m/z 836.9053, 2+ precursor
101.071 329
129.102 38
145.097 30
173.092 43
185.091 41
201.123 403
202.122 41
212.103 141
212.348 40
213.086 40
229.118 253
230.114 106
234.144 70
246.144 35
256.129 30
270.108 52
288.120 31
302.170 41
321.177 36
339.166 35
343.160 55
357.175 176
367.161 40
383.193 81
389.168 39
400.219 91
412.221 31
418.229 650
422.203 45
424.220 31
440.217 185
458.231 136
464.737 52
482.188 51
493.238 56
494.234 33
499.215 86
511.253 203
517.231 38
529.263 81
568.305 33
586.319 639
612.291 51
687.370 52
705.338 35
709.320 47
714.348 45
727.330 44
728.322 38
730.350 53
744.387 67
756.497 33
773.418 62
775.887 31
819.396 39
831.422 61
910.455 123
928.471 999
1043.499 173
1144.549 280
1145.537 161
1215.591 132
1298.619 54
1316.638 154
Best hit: DLQTATDPSGTPAPSSK
Match probability: 99%
Modifications: none | Error: +0.5 ppm | Matched intensity: 84% | Bond coverage: 13 of 16 | Protein's organism: Mus musculus
Assigned peaks:
928.471 y10
418.229 y4
586.319 y6
201.123 a2
101.071 immonium Q
1144.549 y12
229.118 b2
511.253 b5-H2O
440.217 b4-H2O
357.175 b3
1043.499 y11
1316.638 y14
212.103 internal QT-H2O
458.231 b4
1215.591 y13
910.455 y10-H2O
230.114 internal QT
400.219 y4-H2O
529.263 b5
234.144 y2
744.387 y8
831.422 y9
343.160 internal PSGT
1298.619 y14-H2O
687.370 y7
464.737 y10(2+)
270.108 internal ATD-H2O
612.291 b6-H2O
727.330 b7-H2O
173.092 internal TA
185.091 internal PS
213.086 internal DP
389.168 internal TATD
129.102 y1-H2O
321.177 y3
339.166 b3-H2O
568.305 y6-H2O
288.120 internal ATD
145.097 internal TA-CO
256.129 internal GTP

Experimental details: The sample was sourced from Mus musculus. Experimental condition: genotype: wild type; material: heart; extract: integral membrane fraction (carbonate-extracted); time: adult. Cleavage enzyme: trypsin.